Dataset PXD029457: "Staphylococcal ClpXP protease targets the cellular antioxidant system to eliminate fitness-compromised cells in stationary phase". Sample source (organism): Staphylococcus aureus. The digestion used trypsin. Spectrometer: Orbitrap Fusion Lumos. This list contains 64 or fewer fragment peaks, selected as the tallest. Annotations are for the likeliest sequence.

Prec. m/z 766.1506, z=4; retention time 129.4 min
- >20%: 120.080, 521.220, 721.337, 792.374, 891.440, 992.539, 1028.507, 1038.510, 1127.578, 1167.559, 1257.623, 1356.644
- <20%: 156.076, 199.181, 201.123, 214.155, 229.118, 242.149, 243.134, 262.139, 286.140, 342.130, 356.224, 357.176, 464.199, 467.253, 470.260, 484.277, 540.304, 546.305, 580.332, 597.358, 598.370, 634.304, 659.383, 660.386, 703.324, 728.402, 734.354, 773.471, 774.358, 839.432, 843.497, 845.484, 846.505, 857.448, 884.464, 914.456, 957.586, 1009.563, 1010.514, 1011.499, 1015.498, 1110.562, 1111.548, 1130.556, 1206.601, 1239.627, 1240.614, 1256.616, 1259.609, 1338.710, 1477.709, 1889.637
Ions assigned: y1 +H 156.076, y10 1130.556, y11 +E 1259.609, y12 +P 1356.644, b3 +LGD 286.140, b5 +LA 470.260, b10 1009.563, y13-NH3 2+ 734.354, y22-NH3 2+ 1239.627
Proposed peptide: LGDLAPTLLDLLNVEQPEDMTGESLIKH
Confidence: strong, 90%
Chemical formula: C134H221N33O46S
Theoretical neutral mass: 3060.5689 Da
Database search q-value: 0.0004
Protein's organism: Staphylococcus aureus
Observed mass: 3060.573 Da
Residues whose order the peaks leave open: L1-D3, L4-A5, P6-D10, L11-Q16, D19-K27
Probably co-isolated: QLLELMEGNVEFVASLGSDDK (3+), giving b2 242.149, y2 262.139, y4 464.199, b4 484.277, y5 521.220, b5 597.358, y6 634.304, y7 721.337, b6 728.402, y8 792.374, b7 857.448, y9 891.440, b9 1028.507, y10 1038.510, b10 1127.578, y11 1167.559, b11 1256.616